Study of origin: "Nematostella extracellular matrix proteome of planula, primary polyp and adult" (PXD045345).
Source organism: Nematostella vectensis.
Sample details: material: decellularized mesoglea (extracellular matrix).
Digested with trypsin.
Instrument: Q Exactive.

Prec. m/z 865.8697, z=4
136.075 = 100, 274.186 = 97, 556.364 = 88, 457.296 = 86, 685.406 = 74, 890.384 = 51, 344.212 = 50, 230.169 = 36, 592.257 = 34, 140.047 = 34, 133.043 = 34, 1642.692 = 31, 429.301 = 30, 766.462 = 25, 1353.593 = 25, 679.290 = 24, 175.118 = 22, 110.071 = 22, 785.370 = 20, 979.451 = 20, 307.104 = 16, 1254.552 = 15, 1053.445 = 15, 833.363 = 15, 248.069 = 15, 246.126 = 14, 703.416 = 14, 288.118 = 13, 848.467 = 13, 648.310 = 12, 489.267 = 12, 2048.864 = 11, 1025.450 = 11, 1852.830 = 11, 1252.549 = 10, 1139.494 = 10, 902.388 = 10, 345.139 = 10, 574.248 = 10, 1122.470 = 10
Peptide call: [+229.1629]-C[+57.0215]VPNQC[+57.0215]HELC[+57.0215]DPLMGC[+57.0215]TQENSATHC[+57.0215]GR
P(correct): 60%
Precursor neutral mass: 3459.450 Da
What each peak is: {"230.169": "tag ion", "133.043": "immonium C(cam)", "1642.692": "b11", "175.118": "y1", "110.071": "immonium H", "1254.552": "b8", "489.267": "b2", "1852.830": "b13", "902.388": "y8"}